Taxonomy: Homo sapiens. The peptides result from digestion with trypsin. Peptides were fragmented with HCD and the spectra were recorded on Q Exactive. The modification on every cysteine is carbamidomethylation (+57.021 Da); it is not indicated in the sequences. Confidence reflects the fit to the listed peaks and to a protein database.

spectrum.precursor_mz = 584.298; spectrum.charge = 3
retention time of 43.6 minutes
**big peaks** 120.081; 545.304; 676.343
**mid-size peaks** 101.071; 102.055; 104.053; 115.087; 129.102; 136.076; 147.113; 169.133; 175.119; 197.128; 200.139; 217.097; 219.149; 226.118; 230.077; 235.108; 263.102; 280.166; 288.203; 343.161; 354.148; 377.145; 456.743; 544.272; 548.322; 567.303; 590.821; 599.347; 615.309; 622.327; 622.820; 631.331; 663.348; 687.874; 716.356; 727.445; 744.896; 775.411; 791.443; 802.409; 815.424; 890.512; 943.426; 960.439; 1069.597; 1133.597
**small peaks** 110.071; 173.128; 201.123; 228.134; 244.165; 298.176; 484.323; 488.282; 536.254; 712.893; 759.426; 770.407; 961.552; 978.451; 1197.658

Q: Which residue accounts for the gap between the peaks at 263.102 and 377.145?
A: The peaks are 114.043 apart, matching asparagine (N) with residue mass 114.043.

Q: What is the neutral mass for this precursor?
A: 1749.872 Da, calculated as (m/z − 1.00728) × 3.

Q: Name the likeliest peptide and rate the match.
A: FDNIQGDAVKDLM(+15.99)LR
Conf.: 0.99
Other candidates: none in contention

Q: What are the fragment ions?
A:
mz,ion
101.07,imm. Q
104.05,imm. M
120.08,imm. F
175.12,y1
200.14,NI-CO internal
228.13,NI internal
230.08,DN internal
235.11,a2
263.10,b2
288.20,y2
343.16,DNI internal
377.15,b3
484.32,y4-CH4SO
536.25,b10-NH3^2
548.32,y4
567.30,y10^2
599.35,y5-CH4SO
622.33,y11-H2O^2
622.82,y11-NH3^2
631.33,y11^2
663.35,y5
687.87,y12^2
712.89,y13-CH4SO^2
727.45,y6-CH4SO
744.90,y13^2
770.41,y14-CH4SO^2
791.44,y6
802.41,y14^2
890.51,y7
960.44,b9
961.55,y8
1069.60,y10-CH4SO
1133.60,y10
1197.66,y11-CH4SO
Apparently also in the isolation window: VFDKESNGTVMGAELR (3+), giving y4 488.28, y5 545.30, y6 676.34, y7 775.41, b9 978.45